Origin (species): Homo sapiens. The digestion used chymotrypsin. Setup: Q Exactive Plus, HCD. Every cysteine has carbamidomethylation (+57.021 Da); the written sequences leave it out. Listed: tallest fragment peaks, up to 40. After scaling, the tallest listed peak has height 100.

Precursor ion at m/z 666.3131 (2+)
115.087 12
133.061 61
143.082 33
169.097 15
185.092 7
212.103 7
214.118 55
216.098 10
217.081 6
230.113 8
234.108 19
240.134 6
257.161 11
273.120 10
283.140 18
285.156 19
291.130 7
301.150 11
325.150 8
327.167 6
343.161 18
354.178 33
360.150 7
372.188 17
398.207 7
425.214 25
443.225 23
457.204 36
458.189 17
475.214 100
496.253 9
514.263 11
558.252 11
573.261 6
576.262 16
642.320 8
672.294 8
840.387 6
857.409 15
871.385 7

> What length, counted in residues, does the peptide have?
It has 15 residues.

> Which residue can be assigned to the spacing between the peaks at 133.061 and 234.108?
Spacing 101.047 -> threonine (T), residue mass 101.048.

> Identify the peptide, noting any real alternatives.
AAAASAAQNTPSGTN (99%)

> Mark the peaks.
  115.087 a_2
  133.061 y_1
  143.082 b_2
  185.092 internal PS
  212.103 internal AAS-H2O
  214.118 b_3
  216.098 y_2-H2O
  217.081 y_2-NH3
  230.113 internal AAS
  234.108 y_2
  257.161 a_4
  273.120 y_3-H2O
  285.156 b_4
  291.130 y_3
  301.150 internal AAAS
  343.161 internal TPSG
  354.178 b_5-H2O
  360.150 y_4-H2O
  372.188 b_5
  425.214 b_6-H2O
  443.225 b_6
  457.204 y_5-H2O
  458.189 y_5-NH3
  475.214 y_5
  496.253 b_7-H2O
  514.263 b_7
  558.252 y_6-H2O
  576.262 y_6
  642.320 b_8
  672.294 y_7-H2O
  840.387 b_10-NH3
  857.409 b_10
  871.385 y_9-H2O